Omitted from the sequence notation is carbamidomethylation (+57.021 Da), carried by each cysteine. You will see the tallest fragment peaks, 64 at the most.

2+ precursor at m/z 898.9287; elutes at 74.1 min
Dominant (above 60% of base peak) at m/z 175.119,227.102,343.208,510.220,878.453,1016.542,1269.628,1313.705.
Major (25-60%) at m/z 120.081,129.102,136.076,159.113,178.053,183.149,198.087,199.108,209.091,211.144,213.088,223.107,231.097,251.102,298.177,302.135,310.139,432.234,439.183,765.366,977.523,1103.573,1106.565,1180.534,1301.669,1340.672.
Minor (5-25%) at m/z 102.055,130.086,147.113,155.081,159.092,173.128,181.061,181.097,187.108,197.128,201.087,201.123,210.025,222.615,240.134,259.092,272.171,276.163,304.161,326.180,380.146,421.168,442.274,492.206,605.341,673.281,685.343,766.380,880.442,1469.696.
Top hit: EPTEAYEVLCYVPAR, confident, 99%
Calculated mass: 1795.8451 Da; Precursor error: -1.2 ppm; Intensity explained: 53%; Precursor neutral mass: 1795.843 Da; Order not fixed by the main ion series: E1-P2, P13-A14
Annotated peaks: {"102.06": "a1", "136.08": "imm(Y)", "175.12": "y1", "197.13": "int VP", "199.11": "a2", "201.09": "int EA", "209.09": "b2-H2O", "213.09": "int TE-H2O", "227.10": "b2", "231.10": "int TE", "302.14": "int TEA", "310.14": "b3-H2O", "326.18": "y3-NH3", "343.21": "y3", "439.18": "b4-H2O", "442.27": "y4", "510.22": "b5-H2O", "605.34": "y5", "673.28": "b6-H2O", "765.37": "y6", "878.45": "y7", "977.52": "y8", "1106.57": "y9", "1269.63": "y10", "1340.67": "y11", "1469.70": "y12"}

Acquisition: Source species: Homo sapiens. Experimental condition: material: colon tissue; method: LC-MS/MS, Q Exactive HF. Fragmentation | HCD.